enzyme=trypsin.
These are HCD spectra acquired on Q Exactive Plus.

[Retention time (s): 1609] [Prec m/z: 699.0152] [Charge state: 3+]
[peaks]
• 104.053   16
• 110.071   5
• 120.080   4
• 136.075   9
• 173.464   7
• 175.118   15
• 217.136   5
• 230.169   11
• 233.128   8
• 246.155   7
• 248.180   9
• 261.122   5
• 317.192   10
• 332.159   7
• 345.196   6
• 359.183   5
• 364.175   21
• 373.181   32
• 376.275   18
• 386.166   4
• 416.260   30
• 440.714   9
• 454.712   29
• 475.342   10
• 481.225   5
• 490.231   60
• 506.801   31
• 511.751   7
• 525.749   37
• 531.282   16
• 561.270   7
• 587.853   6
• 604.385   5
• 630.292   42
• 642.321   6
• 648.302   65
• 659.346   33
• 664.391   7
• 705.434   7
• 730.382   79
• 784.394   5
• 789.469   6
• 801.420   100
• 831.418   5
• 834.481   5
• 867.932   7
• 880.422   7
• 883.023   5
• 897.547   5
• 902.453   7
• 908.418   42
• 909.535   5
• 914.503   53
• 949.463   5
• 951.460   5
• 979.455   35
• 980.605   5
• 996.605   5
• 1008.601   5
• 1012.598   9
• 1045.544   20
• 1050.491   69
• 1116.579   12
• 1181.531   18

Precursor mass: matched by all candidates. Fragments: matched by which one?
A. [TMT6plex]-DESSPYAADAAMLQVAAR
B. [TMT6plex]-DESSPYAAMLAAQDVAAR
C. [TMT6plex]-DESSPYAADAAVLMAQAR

Best fit: B
Tally of matched b and y ions: 12 for A, 18 for B and 10 for C.

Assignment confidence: 0.99
Annotated peaks: 175.118 -> y1, 246.155 -> y2, 317.192 -> y3, 416.260 -> y4, 531.282 -> y5, 659.346 -> y6, 730.382 -> y7, 801.420 -> y8, 914.503 -> y9, 1045.544 -> y10, 1116.579 -> y11, 345.196 -> b1, 561.270 -> b3, 648.302 -> b4, 908.418 -> b6, 979.455 -> b7, 1050.491 -> b8, 1181.531 -> b9, 642.321 -> y6-NH3, 784.394 -> y8-NH3, 630.292 -> b4-H2O, 880.422 -> a6, 951.460 -> a7, 233.128 -> PY-CO internal, 261.122 -> PY internal, 332.159 -> PYA internal, 386.166 -> AAQD internal, 104.053 -> Imm-M, 136.075 -> Imm-Y, 230.169 -> whole tag